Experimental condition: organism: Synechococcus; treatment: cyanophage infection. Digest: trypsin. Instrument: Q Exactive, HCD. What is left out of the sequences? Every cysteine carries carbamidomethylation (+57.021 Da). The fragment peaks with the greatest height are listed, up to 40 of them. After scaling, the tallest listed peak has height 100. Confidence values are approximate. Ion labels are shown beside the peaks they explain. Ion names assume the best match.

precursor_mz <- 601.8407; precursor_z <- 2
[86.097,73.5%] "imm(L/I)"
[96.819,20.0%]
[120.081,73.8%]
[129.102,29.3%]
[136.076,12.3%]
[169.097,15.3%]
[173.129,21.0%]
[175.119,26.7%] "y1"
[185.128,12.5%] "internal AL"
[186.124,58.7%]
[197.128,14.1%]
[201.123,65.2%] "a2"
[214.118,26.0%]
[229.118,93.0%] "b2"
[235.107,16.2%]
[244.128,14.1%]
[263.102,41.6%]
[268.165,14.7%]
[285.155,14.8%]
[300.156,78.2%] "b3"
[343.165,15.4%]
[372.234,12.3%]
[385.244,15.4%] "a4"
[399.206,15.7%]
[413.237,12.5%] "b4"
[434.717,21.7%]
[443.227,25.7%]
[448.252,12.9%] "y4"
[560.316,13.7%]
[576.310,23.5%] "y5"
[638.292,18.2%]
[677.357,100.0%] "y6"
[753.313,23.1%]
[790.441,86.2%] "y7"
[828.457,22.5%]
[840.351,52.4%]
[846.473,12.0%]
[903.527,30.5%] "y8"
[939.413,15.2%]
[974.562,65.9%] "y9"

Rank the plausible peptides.
* VEALLTQTATR (99%)

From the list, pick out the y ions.
y1, y4, y5, y6, y7, y8 and y9.

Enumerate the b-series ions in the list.
b2, b3 and b4.

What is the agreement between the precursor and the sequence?
The mass error is +0.2 ppm, as the calculated m/z is 601.8406.

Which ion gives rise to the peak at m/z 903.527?
m/z 903.527 is assigned as y8, that is, the last 8 residues (LLTQTATR), charge 1+.